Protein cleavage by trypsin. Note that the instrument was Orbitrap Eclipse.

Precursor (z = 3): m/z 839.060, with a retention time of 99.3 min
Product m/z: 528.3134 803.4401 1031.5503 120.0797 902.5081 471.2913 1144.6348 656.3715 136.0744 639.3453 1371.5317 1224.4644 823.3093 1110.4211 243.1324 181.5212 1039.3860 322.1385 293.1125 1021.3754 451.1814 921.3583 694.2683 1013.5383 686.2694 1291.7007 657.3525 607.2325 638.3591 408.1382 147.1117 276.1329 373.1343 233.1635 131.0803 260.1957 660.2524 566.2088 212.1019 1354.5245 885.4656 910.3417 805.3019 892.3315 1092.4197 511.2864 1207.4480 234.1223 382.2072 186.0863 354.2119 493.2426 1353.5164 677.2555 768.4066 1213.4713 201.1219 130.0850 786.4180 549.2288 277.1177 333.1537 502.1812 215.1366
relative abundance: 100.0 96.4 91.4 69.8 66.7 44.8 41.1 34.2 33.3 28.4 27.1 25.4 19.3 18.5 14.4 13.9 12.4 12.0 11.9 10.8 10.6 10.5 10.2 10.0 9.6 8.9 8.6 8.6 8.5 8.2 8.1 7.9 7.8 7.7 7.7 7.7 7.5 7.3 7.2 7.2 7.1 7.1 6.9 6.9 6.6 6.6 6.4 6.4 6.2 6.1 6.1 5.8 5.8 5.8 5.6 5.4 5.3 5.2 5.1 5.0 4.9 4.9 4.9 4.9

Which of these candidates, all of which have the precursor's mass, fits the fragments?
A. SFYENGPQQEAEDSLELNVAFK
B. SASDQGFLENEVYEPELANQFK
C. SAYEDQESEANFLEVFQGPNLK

C (SAYEDQESEANFLEVFQGPNLK).

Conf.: very high
What each peak is: 120.0797 [Imm-F] | 130.0850 [y1-NH3] | 131.0803 [a2] | 136.0744 [Imm-Y] | 147.1117 [y1] | 186.0863 [int. AN] | 212.1019 [int. PN] | 215.1366 [int. LE-CO] | 243.1324 [int. LE] | 260.1957 [y2] | 276.1329 [int. FQ] | 293.1125 [int. YE] | 322.1385 [b3] | 333.1537 [int. ANF] | 373.1343 [int. EDQ] | 382.2072 [int. GPNL] | 408.1382 [int. YED] | 451.1814 [b4] | 471.2913 [y4] | 502.1812 [int. EDQE] | 511.2864 [y5-NH3] | 528.3134 [y5] | 566.2088 [b5] | 639.3453 [y6-NH3] | 656.3715 [y6] | 694.2683 [b6] | 786.4180 [y7-NH3] | 803.4401 [y7] | 805.3019 [b7-H2O] | 823.3093 [b7] | 892.3315 [b8-H2O] | 902.5081 [y8] | 910.3417 [b8] | 1013.5383 [y9-H2O] | 1021.3754 [b9-H2O] | 1031.5503 [y9] | 1039.3860 [b9] | 1092.4197 [b10-H2O] | 1110.4211 [b10] | 1144.6348 [y10] | 1207.4480 [b11-NH3] | 1224.4644 [b11] | 1291.7007 [y11] | 1353.5164 [b12-H2O] | 1354.5245 [b12-H2O iso1] | 1371.5317 [b12]